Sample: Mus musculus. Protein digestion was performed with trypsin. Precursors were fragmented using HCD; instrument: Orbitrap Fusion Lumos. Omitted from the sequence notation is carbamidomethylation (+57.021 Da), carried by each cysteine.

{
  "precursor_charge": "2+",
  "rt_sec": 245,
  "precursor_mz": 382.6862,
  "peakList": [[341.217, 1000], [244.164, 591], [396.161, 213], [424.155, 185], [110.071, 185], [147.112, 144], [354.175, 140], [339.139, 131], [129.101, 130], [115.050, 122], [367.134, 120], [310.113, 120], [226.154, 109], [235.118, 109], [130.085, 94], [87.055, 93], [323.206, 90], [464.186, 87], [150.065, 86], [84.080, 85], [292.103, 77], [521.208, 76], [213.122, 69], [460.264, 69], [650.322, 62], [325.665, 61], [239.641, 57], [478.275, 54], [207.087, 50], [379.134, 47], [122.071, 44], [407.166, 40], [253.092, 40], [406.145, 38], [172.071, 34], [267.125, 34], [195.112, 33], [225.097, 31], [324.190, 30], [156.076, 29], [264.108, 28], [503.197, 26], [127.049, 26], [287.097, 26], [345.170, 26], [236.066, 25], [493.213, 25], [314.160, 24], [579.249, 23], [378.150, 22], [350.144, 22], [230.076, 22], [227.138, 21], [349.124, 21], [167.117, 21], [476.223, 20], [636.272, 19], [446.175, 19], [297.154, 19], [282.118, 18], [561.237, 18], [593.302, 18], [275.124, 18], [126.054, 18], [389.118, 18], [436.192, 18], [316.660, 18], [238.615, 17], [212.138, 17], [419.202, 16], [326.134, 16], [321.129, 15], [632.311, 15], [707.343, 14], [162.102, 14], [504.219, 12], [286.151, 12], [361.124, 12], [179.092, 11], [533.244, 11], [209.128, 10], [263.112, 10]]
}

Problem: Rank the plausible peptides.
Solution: GGGDHPPK
How sure: 99%
Next best: n/a

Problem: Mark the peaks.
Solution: 84.080 immonium K-NH3, 87.055 a2+, 110.071 immonium H, 115.050 b2+, 129.101 y1-H2O+, 130.085 y1-NH3+, 147.112 y1+, 167.117 internal-PP-CO, 172.071 b3+, 195.112 internal-PP, 225.097 internal-DH-CO, 226.154 y2-H2O+, 227.138 y2-NH3+, 230.076 internal-GGD, 235.118 internal-HP, 239.641 y4++, 244.164 y2+, 253.092 internal-DH, 287.097 b4+, 297.154 y5++, 310.113 internal-GDH, 316.660 y6-H2O++, 323.206 y3-H2O+, 324.190 y3-NH3+, 325.665 y6++, 341.217 y3+, 345.170 y7-H2O++, 350.144 internal-DHP, 354.175 y7++, 367.134 internal-GGDH, 396.161 a5+, 406.145 b5-H2O+, 407.166 internal-GDHP, 424.155 b5+, 460.264 y4-H2O+, 478.275 y4+, 493.213 a6+, 503.197 b6-H2O+, 521.208 b6+, 593.302 y5+, 632.311 y6-H2O+, 650.322 y6+, 707.343 y7+